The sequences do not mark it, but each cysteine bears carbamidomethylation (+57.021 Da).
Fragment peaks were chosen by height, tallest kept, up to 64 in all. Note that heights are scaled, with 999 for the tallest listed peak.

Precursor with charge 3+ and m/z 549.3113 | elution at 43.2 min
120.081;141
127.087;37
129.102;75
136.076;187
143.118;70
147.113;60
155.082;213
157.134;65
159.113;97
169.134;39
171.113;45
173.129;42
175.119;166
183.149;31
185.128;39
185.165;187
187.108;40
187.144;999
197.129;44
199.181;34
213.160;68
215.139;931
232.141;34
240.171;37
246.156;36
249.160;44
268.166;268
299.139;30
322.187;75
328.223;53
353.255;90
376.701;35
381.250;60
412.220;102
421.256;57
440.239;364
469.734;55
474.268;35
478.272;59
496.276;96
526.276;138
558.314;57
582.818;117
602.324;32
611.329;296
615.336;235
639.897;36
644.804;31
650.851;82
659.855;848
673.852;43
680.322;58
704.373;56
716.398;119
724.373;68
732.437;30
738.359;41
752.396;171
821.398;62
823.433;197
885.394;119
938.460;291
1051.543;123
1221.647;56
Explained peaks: 175.12 is y1, 322.19 is y2, 421.26 is y3, 558.31 is y4, 615.34 is y5, 752.40 is y6, 376.70 is y6^2+, 823.43 is y7, 412.22 is y7^2+, 938.46 is y8, 469.73 is y8^2+, 1051.54 is y9, 526.28 is y9^2+, 582.82 is y10^2+, 1221.65 is y11, 611.33 is y11^2+, 659.86 is y12^2+, 440.24 is y12^3+, 716.40 is y13^2+, 215.14 is b2, 328.22 is b3, 602.32 is y11-H2O^2+, 650.85 is y12-H2O^2+, 197.13 is b2-H2O, 187.14 is a2, 127.09 is internal PG-CO, 143.12 is internal GL-CO, 155.08 is internal PG, 171.11 is internal GL, 268.17 is internal LPG, 381.25 is internal LLPG, 496.28 is internal PGLID, 120.08 is imm F
Matches:
- TLLPGLIDAHGHVFR	high
Modified residues: none
Molecular formula: C76H120N22O19
Calculated mass: 1644.9100 Da
Precursor error: +1.3 ppm
Intensity explained: 78%
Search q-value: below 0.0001
Order not shown by the fragments: T1-L2

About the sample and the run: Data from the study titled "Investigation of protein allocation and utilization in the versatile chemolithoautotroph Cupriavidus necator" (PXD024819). The sample comes from Cupriavidus necator H16. Sample conditions: strain: H16 (DSM 428); genome: GCA_000009285.2; material: whole cells; setting: chemostat steady state; medium: minimal medium, ammonium limitation (fructose carbon source); dilution rate: 0.25 per hour. The enzyme used for digestion was trypsin. These are HCD spectra acquired on Q Exactive HF.